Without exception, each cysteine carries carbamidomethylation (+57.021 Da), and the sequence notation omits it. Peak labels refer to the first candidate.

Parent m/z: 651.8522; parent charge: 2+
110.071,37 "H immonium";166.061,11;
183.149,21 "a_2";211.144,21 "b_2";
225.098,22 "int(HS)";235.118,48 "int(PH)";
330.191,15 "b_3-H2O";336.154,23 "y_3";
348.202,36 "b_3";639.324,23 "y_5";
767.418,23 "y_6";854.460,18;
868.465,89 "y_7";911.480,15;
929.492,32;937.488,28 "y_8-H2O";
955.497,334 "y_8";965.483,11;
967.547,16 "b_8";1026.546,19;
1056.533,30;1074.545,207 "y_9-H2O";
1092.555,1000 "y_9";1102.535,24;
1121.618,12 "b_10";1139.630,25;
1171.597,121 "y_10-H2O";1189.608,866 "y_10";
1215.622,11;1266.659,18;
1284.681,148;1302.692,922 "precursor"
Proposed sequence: IPHSTKRFPGY (prob. 0.99)
Calculated monoisotopic mass: 1301.6881 Da
Precursor mass error: +1.4 ppm
Backbone bonds with an ion: 8 of 10
Protein match: Large ribosomal subunit protein uL18 (RPL5, P46777)
Order taken from the database: R7-F8, P9-G10

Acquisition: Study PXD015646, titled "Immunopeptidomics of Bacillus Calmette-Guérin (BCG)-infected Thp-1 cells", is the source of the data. Experimental condition: organism: Homo sapiens infected with Mycobacterium bovis BCG; strain: THP-1; material: macrophage-like cells (PMA-differentiated); treatment: infection with BCG-GFP; extract: HLA class I-bound peptides (W6/32 immunoprecipitation); fraction: pooled odd HPLC fractions. No protease was used to prepare these peptides. What were the spectra measured on? Orbitrap Fusion Lumos.